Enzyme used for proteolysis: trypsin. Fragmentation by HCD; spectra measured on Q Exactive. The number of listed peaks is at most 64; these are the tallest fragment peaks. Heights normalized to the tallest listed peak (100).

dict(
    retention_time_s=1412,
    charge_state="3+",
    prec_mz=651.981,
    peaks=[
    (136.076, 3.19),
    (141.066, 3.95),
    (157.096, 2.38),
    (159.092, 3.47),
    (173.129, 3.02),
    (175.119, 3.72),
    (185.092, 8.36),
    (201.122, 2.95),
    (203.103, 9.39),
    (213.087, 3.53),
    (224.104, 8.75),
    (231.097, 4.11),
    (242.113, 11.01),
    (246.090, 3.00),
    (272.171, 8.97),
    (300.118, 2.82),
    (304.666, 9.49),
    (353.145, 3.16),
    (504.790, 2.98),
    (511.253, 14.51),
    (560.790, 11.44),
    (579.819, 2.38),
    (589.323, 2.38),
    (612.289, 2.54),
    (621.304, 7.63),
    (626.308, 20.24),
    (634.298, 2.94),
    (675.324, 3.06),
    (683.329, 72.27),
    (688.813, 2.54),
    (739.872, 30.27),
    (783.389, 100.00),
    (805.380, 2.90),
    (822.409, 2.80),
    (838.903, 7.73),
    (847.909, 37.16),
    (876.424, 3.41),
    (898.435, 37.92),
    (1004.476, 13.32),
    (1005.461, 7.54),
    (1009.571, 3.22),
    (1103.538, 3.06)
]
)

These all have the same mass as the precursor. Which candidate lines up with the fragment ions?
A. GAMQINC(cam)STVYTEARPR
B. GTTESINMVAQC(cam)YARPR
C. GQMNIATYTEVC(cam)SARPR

B fits best. Per candidate, the matched b and y ions number 3 for A, 12 for B and 2 for C.

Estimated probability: 99%
Peak annotations:
  175.119 y1
  272.171 y2
  822.409 y6
  511.253 y8²⁺
  560.790 y9²⁺
  626.308 y10²⁺
  683.329 y11²⁺
  739.872 y12²⁺
  783.389 y13²⁺
  847.909 y14²⁺
  898.435 y15²⁺
  1004.476 b10
  805.380 y6-NH3
  1103.538 y9-NH3
  838.903 y14-H2O²⁺
  141.066 b2-H2O
  242.113 b3-H2O
  173.129 internal-SI-CO
  185.092 internal-TT-H2O
  201.122 internal-SI
  203.103 internal-TT
  213.087 internal-TE-H2O
  231.097 internal-TE
  246.090 internal-NM
  136.076 immonium Y